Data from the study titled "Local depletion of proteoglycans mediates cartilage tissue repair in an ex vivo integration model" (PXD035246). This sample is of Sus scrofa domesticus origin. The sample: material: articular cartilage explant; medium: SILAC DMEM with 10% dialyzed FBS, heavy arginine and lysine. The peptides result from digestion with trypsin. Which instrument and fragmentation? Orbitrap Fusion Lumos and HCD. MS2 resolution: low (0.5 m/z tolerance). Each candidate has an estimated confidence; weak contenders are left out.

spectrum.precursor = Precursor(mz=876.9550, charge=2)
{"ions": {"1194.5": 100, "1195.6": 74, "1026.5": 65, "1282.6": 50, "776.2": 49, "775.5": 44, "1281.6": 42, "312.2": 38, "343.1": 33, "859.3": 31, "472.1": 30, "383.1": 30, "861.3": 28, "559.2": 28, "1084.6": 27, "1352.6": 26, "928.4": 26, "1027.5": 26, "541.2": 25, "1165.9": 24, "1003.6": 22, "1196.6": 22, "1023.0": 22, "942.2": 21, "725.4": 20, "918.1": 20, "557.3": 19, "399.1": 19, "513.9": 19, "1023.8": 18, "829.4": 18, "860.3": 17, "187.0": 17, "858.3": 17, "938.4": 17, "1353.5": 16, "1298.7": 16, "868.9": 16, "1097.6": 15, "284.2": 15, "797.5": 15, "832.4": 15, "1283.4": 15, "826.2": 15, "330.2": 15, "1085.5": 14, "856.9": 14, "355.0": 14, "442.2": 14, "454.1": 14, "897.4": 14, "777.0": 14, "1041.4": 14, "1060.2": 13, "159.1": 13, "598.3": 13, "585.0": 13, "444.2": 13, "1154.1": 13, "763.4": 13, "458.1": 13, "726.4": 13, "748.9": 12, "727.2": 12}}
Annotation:
ion	m/z
b3	330.2
b4-H2O	383.1
y4	444.2
b5-H2O	454.1
b5	472.1
y10++	513.9
b6-H2O	541.2
y5	557.3
b6	559.2
b8	727.2
y8	858.3
a11	938.4
y10	1026.5
y10 isotope	1027.5
y11	1097.6
y12	1194.5
y12 isotope	1195.6
y13	1281.6
y14	1352.6
y14 isotope	1353.5
Best hit: EEAAASPAPAADDLALLK
Estimated confidence: 99%
Runners-up: none in contention
Modifications: none | Theoretical neutral mass: 1751.8941 Da | Precursor error: +0.7 ppm | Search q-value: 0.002 | Residues the ladder does not order: E1-A3, P9-A10, A11-D13, A15-K18